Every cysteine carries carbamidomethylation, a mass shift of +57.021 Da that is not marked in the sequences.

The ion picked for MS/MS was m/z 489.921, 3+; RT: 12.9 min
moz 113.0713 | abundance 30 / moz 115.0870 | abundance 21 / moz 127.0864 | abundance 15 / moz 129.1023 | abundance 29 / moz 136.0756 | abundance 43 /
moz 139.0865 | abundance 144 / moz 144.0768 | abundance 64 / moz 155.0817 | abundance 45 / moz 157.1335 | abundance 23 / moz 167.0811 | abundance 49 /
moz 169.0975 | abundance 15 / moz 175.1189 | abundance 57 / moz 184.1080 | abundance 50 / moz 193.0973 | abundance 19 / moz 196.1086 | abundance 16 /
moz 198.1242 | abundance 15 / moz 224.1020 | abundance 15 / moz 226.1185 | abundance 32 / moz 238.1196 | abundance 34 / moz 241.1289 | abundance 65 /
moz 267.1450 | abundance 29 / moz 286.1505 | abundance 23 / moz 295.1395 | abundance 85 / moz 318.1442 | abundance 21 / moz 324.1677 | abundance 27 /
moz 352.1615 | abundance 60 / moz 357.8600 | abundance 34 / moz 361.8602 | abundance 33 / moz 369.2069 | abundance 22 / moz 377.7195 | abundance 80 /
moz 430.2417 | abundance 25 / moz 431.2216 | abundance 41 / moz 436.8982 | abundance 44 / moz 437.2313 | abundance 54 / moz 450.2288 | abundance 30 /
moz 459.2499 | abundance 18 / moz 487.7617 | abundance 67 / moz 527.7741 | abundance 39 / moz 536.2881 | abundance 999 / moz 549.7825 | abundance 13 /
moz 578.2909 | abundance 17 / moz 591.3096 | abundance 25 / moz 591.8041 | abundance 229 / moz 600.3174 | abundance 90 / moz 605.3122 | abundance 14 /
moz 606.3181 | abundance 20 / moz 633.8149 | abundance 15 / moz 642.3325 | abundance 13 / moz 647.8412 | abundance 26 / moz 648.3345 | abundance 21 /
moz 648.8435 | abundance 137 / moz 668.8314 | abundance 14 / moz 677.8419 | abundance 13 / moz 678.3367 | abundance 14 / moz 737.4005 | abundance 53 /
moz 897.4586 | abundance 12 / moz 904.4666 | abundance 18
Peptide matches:
1. (carb)-AGPQPGYPARPSAR (prob. 99%)
Explained intensity: 67%; Bonds covered: 8 of 13; Protein's organism: Homo sapiens; Neutral mass: 1466.741 Da; Residues the ladder does not order: A1-G2, P8-R10, P11-A13
Explained peaks:
moz 113.0713 | abundance 30 | id unknown / moz 115.0870 | abundance 21 | id unknown / moz 127.0864 | abundance 15 | id GP-CO internal / moz 129.1023 | abundance 29 | id unknown / moz 136.0756 | abundance 43 | id Y immonium /
moz 139.0865 | abundance 144 | id unknown / moz 144.0768 | abundance 64 | id a2 / moz 155.0817 | abundance 45 | id GP internal / moz 157.1335 | abundance 23 | id unknown / moz 167.0811 | abundance 49 | id unknown /
moz 169.0975 | abundance 15 | id PA internal / moz 175.1189 | abundance 57 | id y1 / moz 184.1080 | abundance 50 | id unknown / moz 193.0973 | abundance 19 | id unknown / moz 196.1086 | abundance 16 | id unknown /
moz 198.1242 | abundance 15 | id PQ-CO internal / moz 224.1020 | abundance 15 | id unknown / moz 226.1185 | abundance 32 | id PQ internal / moz 238.1196 | abundance 34 | id unknown / moz 241.1289 | abundance 65 | id a3 /
moz 267.1450 | abundance 29 | id unknown / moz 286.1505 | abundance 23 | id unknown / moz 295.1395 | abundance 85 | id unknown / moz 318.1442 | abundance 21 | id PGY internal / moz 324.1677 | abundance 27 | id unknown /
moz 352.1615 | abundance 60 | id unknown / moz 357.8600 | abundance 34 | id unknown / moz 361.8602 | abundance 33 | id unknown / moz 369.2069 | abundance 22 | id y7-NH3^2 / moz 377.7195 | abundance 80 | id y7^2 /
moz 430.2417 | abundance 25 | id y4 / moz 431.2216 | abundance 41 | id unknown / moz 436.8982 | abundance 44 | id unknown / moz 437.2313 | abundance 54 | id unknown / moz 450.2288 | abundance 30 | id unknown /
moz 459.2499 | abundance 18 | id y8^2 / moz 487.7617 | abundance 67 | id y9^2 / moz 527.7741 | abundance 39 | id y10-NH3^2 / moz 536.2881 | abundance 999 | id y10^2 / moz 549.7825 | abundance 13 | id unknown /
moz 578.2909 | abundance 17 | id unknown / moz 591.3096 | abundance 25 | id y11-H2O^2 / moz 591.8041 | abundance 229 | id y11-NH3^2 / moz 600.3174 | abundance 90 | id y11^2 / moz 605.3122 | abundance 14 | id unknown /
moz 606.3181 | abundance 20 | id unknown / moz 633.8149 | abundance 15 | id unknown / moz 642.3325 | abundance 13 | id PGYPAR internal / moz 647.8412 | abundance 26 | id unknown / moz 648.3345 | abundance 21 | id unknown /
moz 648.8435 | abundance 137 | id y12^2 / moz 668.8314 | abundance 14 | id unknown / moz 677.8419 | abundance 13 | id unknown / moz 678.3367 | abundance 14 | id unknown / moz 737.4005 | abundance 53 | id y7-NH3 /
moz 897.4586 | abundance 12 | id unknown / moz 904.4666 | abundance 18 | id unknown

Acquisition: The material is from Homo sapiens. Extracellular vesicles isolated from macrophage culture supernatants, digested and analysed by LC-MS/MS on a Q Exactive. Sample details: material: extracellular vesicles from monocyte-derived macrophages. Fragmentation = HCD.